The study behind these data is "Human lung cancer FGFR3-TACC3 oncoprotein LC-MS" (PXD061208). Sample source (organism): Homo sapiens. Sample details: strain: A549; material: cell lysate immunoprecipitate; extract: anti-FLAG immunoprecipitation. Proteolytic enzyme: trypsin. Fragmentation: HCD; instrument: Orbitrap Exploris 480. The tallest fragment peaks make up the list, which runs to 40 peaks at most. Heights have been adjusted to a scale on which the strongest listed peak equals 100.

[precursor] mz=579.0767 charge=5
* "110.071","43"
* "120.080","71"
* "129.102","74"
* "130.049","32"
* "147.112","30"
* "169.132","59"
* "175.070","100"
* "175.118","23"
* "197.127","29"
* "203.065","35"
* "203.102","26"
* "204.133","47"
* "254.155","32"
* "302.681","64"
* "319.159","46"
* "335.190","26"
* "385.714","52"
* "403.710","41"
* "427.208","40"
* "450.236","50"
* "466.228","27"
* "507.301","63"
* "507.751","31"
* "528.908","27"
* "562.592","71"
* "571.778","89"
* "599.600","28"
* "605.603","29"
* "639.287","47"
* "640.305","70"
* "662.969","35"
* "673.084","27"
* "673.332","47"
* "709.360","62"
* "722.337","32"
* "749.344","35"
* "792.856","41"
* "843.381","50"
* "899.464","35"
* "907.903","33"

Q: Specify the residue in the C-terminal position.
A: That is arginine (R).

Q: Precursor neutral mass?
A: A neutral mass of 2890.347 Da follows from (m/z − 1.00728) × 5.

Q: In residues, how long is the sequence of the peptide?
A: 28 residues long.

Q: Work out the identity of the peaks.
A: 175.118: y1 | 335.190: y6 2+ | 385.714: y7 2+ | 899.464: y8 | 450.236: y8 2+ | 507.751: y9 2+ | 571.778: y11 2+ | 640.305: y12 2+ | 427.208: y12 3+ | 749.344: y14 2+ | 792.856: y15 2+ | 528.908: y15 3+ | 843.381: y16 2+ | 562.592: y16 3+ | 907.903: y17 2+ | 605.603: y17 3+ | 639.287: y18 3+ | 662.969: y19 3+ | 203.065: b2 | 709.360: b7 | 403.710: b8 2+ | 175.070: a2 | 169.132: int(PV-CO) | 197.127: int(PV) | 507.301: int(PGRPV) | 110.071: imm. H

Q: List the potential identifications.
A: DSPGRPVPVATETSSMHGAN[+0.9840]ETPSGRPR [99%]